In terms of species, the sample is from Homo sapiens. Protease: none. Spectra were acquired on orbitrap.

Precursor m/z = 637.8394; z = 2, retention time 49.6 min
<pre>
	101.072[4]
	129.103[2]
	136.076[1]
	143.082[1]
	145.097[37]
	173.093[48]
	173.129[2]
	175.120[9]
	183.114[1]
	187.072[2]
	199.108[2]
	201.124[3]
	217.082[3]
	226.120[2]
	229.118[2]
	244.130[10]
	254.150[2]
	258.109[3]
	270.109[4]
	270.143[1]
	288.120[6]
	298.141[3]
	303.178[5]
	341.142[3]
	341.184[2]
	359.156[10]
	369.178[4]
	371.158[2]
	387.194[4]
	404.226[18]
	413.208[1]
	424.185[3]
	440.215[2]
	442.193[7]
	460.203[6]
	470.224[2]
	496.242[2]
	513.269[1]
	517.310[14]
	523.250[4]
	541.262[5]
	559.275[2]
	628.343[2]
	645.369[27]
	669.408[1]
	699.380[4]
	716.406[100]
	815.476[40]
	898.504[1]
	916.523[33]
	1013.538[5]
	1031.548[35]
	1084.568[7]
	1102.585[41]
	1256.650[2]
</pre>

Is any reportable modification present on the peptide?
No.

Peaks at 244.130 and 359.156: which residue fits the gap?
Observed difference: 115.026. Matching residue: aspartate (D). Residue mass: 115.027.

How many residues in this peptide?
12 residues long.

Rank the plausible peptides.
TAADTVAQITQR, almost certain

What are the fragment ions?
175.120 -> y1 | 303.178 -> y2 | 404.226 -> y3 | 517.310 -> y4 | 645.369 -> y5 | 716.406 -> y6 | 815.476 -> y7 | 916.523 -> y8 | 1031.548 -> y9 | 1102.585 -> y10 | 173.093 -> b2 | 244.130 -> b3 | 359.156 -> b4 | 460.203 -> b5 | 559.275 -> b6 | 628.343 -> y5-NH3 | 699.380 -> y6-NH3 | 898.504 -> y8-H2O | 1013.538 -> y9-H2O | 1084.568 -> y10-H2O | 226.120 -> b3-H2O | 341.142 -> b4-H2O | 442.193 -> b5-H2O | 541.262 -> b6-H2O | 145.097 -> a2 | 143.082 -> int. AA | 173.129 -> int. TV-CO | 183.114 -> int. TV-H2O | 187.072 -> int. AD | 201.124 -> int. TV | 217.082 -> int. DT | 258.109 -> int. AAD | 270.109 -> int. ADT-H2O | 288.120 -> int. ADT | 101.072 -> immonium Q

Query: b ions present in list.
b2, b3, b4, b5 and b6.